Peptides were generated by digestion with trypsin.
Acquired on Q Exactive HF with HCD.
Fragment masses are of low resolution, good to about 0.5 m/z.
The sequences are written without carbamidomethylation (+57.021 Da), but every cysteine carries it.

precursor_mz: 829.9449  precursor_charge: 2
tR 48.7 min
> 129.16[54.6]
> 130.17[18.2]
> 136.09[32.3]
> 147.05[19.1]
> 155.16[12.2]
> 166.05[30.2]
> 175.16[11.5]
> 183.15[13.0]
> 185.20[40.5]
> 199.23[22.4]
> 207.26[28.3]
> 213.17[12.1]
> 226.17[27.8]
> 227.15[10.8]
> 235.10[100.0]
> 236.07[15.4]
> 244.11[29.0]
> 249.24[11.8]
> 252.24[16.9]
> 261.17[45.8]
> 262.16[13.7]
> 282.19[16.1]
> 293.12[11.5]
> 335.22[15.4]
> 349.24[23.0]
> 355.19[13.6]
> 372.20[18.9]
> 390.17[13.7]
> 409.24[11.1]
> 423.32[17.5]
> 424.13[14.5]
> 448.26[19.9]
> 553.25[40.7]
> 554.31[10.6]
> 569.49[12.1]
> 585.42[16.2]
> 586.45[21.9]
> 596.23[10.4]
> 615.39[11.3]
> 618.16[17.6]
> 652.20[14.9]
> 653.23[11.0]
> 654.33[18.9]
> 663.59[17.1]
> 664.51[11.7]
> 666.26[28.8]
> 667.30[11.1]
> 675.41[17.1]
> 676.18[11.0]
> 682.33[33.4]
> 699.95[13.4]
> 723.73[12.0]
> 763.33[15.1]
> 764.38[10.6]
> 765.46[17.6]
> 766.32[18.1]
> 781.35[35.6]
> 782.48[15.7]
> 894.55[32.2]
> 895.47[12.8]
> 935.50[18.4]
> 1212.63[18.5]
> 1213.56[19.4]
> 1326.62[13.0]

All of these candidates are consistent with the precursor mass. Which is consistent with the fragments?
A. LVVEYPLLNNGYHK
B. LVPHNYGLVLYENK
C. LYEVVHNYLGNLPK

B: LVPHNYGLVLYENK. Series b and y, matched ions: 6 for A, 14 for B and 3 for C.

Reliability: 99%
Fragment assignments:
129.16  y1-18
136.09  immonium Y
147.05  y1
185.20  a2
213.17  b2
244.11  y2-17
261.17  y2
282.19  a3
372.20  y3-18
390.17  y3
553.25  y4
554.31  y4 isotope
666.26  y5
667.30  y5 isotope
675.41  y11^2+
763.33  b7-18
765.46  y6
781.35  b7
782.48  b7 isotope
894.55  b8
895.47  b8 isotope
935.50  y8
1212.63  y10